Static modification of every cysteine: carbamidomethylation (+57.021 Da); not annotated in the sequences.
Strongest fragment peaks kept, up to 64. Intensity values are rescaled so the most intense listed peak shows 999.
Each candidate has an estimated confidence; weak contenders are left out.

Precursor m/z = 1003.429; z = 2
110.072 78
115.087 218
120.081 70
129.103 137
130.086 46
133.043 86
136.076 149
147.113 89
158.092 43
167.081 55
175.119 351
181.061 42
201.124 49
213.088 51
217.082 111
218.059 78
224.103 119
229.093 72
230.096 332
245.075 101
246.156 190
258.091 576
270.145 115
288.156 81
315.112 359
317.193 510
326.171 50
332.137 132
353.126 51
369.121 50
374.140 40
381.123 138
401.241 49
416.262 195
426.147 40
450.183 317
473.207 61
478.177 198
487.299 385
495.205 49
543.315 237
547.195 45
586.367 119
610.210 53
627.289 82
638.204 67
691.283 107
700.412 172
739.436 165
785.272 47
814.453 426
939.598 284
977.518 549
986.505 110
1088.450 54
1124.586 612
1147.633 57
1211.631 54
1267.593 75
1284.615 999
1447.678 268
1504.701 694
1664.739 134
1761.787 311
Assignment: DEPCGYCFYNNVAVAAR 99%
Modifications: only the fixed ones | Theoretical neutral mass: 2004.8458 Da | Share of listed intensity explained: 73% | Bond coverage: 15 of 16 | From protein: Histone deacetylase 6 isoform X1 (LOC118273545, A0A9R0EZ38) | Position in protein: 223-239 | Taxon: Spodoptera frugiperda | Residues the ladder does not order: D1-E2
Matched peaks:
110.072 78 ?
115.087 218 ?
120.081 70 Imm-F
129.103 137 ?
130.086 46 ?
133.043 86 Imm-C(cam)
136.076 149 Imm-Y
147.113 89 ?
158.092 43 y1-NH3
167.081 55 ?
175.119 351 y1
181.061 42 ?
201.124 49 ?
213.088 51 ?
217.082 111 a2
218.059 78 internal CG
224.103 119 ?
229.093 72 internal NN
230.096 332 internal PC-CO
245.075 101 b2
246.156 190 y2
258.091 576 internal PC
270.145 115 ?
288.156 81 ?
315.112 359 internal PCG
317.193 510 y3
326.171 50 ?
332.137 132 ?
353.126 51 ?
369.121 50 ?
374.140 40 ?
381.123 138 internal CGY
401.241 49 ?
416.262 195 y4
426.147 40 ?
450.183 317 ?
473.207 61 ?
478.177 198 internal PCGY
487.299 385 y5
495.205 49 ?
543.315 237 ?
547.195 45 ?
586.367 119 y6
610.210 53 ?
627.289 82 ?
638.204 67 internal PCGYC
691.283 107 ?
700.412 172 y7
739.436 165 ?
785.272 47 internal PCGYCF
814.453 426 y8
939.598 284 ?
977.518 549 y9
986.505 110 ?
1088.450 54 ?
1124.586 612 y10
1147.633 57 ?
1211.631 54 ?
1267.593 75 y11-NH3
1284.615 999 y11
1447.678 268 y12
1504.701 694 y13
1664.739 134 y14
1761.787 311 y15

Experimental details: The study covers Spodoptera frugiperda and Trichoplusia ni. Experimental condition: strain: Sf21; material: cells; extract: tryptic peptides, high pH reversed-phase prefractionated; method: MaxQuant Andromeda peak list, HCD FTMS. The proteins were cleaved with trypsin. Note that fragments of known charge are reported as if singly charged.